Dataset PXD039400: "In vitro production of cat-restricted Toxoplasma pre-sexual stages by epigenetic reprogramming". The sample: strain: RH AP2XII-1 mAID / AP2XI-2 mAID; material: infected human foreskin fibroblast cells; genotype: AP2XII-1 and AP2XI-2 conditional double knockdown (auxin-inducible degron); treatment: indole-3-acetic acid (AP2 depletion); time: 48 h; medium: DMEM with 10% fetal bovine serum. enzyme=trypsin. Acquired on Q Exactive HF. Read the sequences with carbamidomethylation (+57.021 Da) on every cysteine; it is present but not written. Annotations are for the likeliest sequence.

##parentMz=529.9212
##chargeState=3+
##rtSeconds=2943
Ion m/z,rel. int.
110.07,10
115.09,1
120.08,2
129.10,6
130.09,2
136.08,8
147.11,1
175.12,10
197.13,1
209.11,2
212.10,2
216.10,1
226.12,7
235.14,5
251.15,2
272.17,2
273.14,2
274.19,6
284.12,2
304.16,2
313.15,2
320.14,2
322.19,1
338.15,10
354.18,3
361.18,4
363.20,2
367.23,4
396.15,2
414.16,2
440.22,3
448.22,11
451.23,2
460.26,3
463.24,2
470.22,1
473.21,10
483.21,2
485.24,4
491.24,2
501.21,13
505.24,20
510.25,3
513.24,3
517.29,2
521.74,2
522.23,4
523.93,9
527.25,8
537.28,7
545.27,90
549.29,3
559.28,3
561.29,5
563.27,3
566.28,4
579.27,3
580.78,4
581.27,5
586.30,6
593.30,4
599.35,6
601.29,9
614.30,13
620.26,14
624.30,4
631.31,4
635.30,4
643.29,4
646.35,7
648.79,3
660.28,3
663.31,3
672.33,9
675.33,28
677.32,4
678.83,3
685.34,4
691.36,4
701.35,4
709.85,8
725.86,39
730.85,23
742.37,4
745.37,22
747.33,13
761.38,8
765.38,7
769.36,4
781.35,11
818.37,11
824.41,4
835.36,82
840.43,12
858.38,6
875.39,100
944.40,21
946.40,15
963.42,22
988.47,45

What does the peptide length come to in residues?
Residue count: 15.

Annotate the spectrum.
175.12 y(1); 304.16 y(2); 361.18 y(3); 448.22 y(4); 545.27 y(5); 273.14 y(5)^2; 747.33 y(7); 818.37 y(8); 875.39 y(9); 988.47 y(10); 563.27 y(11)^2; 663.31 y(13)^2; 216.10 y(4)-NH3^2; 513.24 b(10)-H2O^2; 235.14 a(2); 320.14 internal EAH-H2O; 322.19 internal AHI; 338.15 internal EAH; 451.23 internal EAHI; 501.21 internal YEAH; 110.07 imm H; 136.08 imm Y

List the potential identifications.
VYEAHIGASDPSGER [0.99]

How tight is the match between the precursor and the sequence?
The calculated m/z equals 529.9181; accordingly, the error equals +5.8 ppm.